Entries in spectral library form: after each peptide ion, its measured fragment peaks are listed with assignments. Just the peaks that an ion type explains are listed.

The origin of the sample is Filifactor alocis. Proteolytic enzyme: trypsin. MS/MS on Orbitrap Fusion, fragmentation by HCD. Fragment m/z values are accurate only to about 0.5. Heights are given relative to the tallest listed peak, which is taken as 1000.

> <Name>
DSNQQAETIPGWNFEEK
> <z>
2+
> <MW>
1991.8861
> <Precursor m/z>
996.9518
Product m/z	Intensity	ion
317.1	24	b_3
405.2	19	y_3
428.1	29	b_4-NH3
445.1	50	b_4
552.3	40	y_4
555.2	28	b_5-H2O
556.1	37	b_5-NH3
573.2	81	b_5
574.1	27	b_5 M+1
626.3	20	b_6-H2O
627.2	36	b_6-NH3
644.2	44	b_6
755.2	20	b_7-H2O
852.4	22	y_6
856.4	62	b_8-H2O
874.3	34	b_8
909.3	33	y_7
969.3	44	b_9-H2O
987.5	22	b_9
1006.3	1000	y_8
1007.3	422	y_8 M+1
1119.5	96	y_9
1120.5	32	y_9 M+1
1220.4	86	y_10
1221.4	49	y_10 M+1
1331.6	22	y_11-H2O
1349.5	68	y_11
1350.5	63	y_11 M+1
1420.5	87	y_12
1421.5	63	y_12 M+1
1531.7	23	y_13-NH3
Estimated probability: 0.99

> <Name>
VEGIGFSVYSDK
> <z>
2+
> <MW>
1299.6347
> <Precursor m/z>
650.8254
Product m/z	Intensity	ion
147.0	99	y_1
201.2	777	a_2
229.1	731	b_2
286.1	816	b_3
349.1	113	y_3
512.1	364	y_4
611.2	123	y_5
698.3	331	y_6
789.4	104	b_8
845.4	163	y_7
884.4	94	y_8-H2O
902.4	1000	y_8
903.4	472	y_8 M+1
1072.5	764	y_10
1073.5	628	y_10 M+1
Estimated probability: 0.99

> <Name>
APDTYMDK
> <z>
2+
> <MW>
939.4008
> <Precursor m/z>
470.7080
Product m/z	Intensity	ion
141.0	150	a_2
147.0	181	y_1
169.1	113	b_2
262.2	122	y_2
284.0	68	b_3
375.2	56	y_3-H2O
393.1	137	y_3
435.3	1000	y_7++
538.3	77	y_4-H2O
556.2	76	y_4
657.2	112	y_5
772.3	593	y_6
773.3	218	y_6 M+1
869.3	162	y_7
870.3	82	y_7 M+1
Estimated probability: 0.99